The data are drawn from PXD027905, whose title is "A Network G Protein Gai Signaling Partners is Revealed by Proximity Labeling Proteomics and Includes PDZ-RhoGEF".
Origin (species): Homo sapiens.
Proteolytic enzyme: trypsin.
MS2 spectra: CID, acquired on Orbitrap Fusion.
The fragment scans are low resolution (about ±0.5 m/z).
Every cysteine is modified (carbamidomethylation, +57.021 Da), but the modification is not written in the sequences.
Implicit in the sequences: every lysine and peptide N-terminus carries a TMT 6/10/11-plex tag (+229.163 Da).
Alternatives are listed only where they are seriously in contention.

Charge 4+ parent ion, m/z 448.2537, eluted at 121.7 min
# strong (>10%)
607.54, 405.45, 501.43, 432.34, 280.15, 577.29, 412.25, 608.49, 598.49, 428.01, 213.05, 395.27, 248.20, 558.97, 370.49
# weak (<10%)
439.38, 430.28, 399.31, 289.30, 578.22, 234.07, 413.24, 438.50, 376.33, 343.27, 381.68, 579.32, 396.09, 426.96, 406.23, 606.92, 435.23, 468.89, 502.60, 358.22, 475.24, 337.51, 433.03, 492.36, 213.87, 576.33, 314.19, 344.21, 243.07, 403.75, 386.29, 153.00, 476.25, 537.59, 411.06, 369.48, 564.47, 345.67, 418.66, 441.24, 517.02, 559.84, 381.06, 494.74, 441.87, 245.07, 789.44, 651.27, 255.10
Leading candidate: ISM(+15.99)PDFDLHLK, probability 0.99
Formula: C76[13C]8H134N16[15N]2O22S
Precursor error: +0.4 ppm
Explained intensity: 63%
Bonds covered: 8 of 10
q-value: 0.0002
Source protein: Neuroblast differentiation-associated protein AHNAK (AHNAK, Q09666)
Taxon: Homo sapiens
Precursor neutral mass: 1788.986 Da
Peak identities: 343.27 -> b1, 358.22 -> y1-18, 370.49 -> y4^2+, 376.33 -> y1, 395.27 -> b5^2+, 405.45 -> y8^3+, 412.25 -> b2-18, 413.24 -> b2-18 isotope, 428.01 -> y5^2+, 430.28 -> b2, 468.89 -> b6^2+, 501.43 -> y6^2+, 558.97 -> y7^2+, 577.29 -> b3, 578.22 -> b3 isotope, 598.49 -> y8-18^2+, 607.54 -> y8^2+